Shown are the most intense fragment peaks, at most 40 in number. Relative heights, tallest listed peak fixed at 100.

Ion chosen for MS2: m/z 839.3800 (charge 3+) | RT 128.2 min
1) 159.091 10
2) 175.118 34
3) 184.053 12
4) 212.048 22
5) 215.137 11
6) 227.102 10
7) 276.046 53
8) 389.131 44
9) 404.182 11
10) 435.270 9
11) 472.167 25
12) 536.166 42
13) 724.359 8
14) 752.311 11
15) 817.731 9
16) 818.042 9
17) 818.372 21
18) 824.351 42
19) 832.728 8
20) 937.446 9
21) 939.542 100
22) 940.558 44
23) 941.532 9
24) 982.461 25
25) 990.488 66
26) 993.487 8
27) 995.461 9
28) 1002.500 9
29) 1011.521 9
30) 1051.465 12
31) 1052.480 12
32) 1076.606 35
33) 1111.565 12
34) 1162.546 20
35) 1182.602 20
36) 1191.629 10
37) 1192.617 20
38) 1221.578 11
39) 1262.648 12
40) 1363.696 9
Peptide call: C(+57.02)MLMPEENFTADHPFLFFIR isolated at M+1
Probability: 0.80
Runners-up: C(+57.02)MLMPEEN(+0.98)FTADHPFLFFIR (0.10)
A deamidated peptide is hard to tell from a heavier isotope of the unmodified one.
Protein match: Leukocyte elastase inhibitor (SERPINB1, P30740)
Position in protein: 344-363
Neutral mass: 2515.118 Da (M+1 peak)
Explained peaks under the best match: 175.12 (y1) | 435.27 (y3) | 939.54 (y7) | 990.49 (y16++) | 1076.61 (y8) | 1191.63 (y9) | 1262.65 (y10) | 1363.70 (y11)

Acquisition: Biological source: Homo sapiens. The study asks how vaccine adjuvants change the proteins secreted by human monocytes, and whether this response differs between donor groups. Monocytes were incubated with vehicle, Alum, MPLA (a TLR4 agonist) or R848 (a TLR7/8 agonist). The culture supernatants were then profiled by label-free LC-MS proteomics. Acquired with HCD fragmentation.